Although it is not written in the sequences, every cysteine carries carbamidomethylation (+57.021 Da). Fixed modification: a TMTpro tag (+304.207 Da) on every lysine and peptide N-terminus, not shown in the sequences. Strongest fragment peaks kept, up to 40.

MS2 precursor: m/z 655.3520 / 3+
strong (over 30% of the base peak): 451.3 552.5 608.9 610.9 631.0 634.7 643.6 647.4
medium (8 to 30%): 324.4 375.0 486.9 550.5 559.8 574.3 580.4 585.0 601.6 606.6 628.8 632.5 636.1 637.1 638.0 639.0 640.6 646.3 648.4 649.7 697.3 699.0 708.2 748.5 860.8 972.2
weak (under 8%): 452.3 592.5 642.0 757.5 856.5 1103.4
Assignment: GNS(+79.97)SLEMLTPVK
Assignment confidence: low
Also possible: GNSS(+79.97)LEMLTPVK - low
Source protein: Nuclear protein MDM1 (Mdm1, Q9D067)
Measured neutral mass: 1963.034 Da
Matched peaks (top candidate):
- y3^2, 324.4
- y4^2, 375.0
- y1, 451.3
- y1 isotope, 452.3
- b6^2, 486.9
- y2, 550.5
- b7^2, 552.5
- b8-H3PO4^2, 559.8
- b8^2, 608.9
- b4-H3PO4, 632.5
- y3, 647.4
- y3 isotope, 648.4
- b10-H2O^2, 699.0
- b10^2 or b11-H3PO4^2, 708.2
- y4, 748.5
- b11^2, 757.5
- b7, 1103.4

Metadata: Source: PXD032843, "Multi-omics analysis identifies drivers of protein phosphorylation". Organism of origin: Mus musculus. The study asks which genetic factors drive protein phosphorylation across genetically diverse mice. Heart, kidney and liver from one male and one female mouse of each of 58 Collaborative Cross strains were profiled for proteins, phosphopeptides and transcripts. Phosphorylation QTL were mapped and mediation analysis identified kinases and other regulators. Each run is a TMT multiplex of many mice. Sample details: strain: Collaborative Cross strains (mixed in multiplex); material: kidney; treatment: fasted 6 hours; extract: Fe-NTA phosphopeptide enrichment; multiplexed samples: male and female mice of 58 Collaborative Cross strains plus pooled reference. The sample was digested using Lys-C. Fragmentation used: CID. Fragment masses are of low resolution, good to about 0.5 m/z.